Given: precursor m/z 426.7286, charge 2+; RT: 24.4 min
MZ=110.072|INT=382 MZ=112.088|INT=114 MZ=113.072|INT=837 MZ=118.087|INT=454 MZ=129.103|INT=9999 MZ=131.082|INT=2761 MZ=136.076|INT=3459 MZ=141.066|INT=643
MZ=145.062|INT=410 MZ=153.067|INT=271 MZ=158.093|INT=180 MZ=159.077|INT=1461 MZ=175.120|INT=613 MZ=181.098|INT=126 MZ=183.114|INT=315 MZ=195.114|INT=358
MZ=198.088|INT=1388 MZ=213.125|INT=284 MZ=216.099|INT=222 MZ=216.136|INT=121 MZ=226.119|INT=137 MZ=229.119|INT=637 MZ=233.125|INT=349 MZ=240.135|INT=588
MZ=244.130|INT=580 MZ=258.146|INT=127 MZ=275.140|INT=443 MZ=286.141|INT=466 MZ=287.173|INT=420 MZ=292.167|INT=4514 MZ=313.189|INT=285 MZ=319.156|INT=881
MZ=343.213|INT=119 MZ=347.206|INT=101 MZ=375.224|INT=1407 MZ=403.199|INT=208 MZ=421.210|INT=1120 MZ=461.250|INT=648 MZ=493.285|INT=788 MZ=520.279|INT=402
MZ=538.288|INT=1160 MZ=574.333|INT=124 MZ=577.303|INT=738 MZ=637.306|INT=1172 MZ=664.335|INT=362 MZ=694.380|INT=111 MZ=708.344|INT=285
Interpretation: ASGVYKEV - very strong, 98%
Modifications: none; Elemental formula: C38H61N9O13; Theoretical neutral mass: 851.4389 Da; Precursor mass error: +4.4 ppm; Explained intensity: 38%; Bond coverage: 5 of 7; Protein: Citrate lyase subunit beta (citE, A0A0B7GXI8); Location: 289-296; Order not fixed by the main ion series: A1-S2, K6-E7
Assigned peaks:
- y1, 118.087
- a2, 131.082
- imm. Y, 136.076
- b2-H2O, 141.066
- b2, 159.077
- b3-H2O, 198.088
- b3, 216.099
- int(SGV-H2O), 226.119
- y2-H2O, 229.119
- int(SGV), 244.130
- y3, 375.224
- int(YKE-H2O), 403.199
- int(YKE), 421.210
- y4-H2O, 520.279
- y4, 538.288
- y6, 694.380

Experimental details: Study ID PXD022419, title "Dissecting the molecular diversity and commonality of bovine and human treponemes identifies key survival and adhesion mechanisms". The sample: material: cell pellet. enzyme=trypsin. Instrument for these spectra: Q Exactive.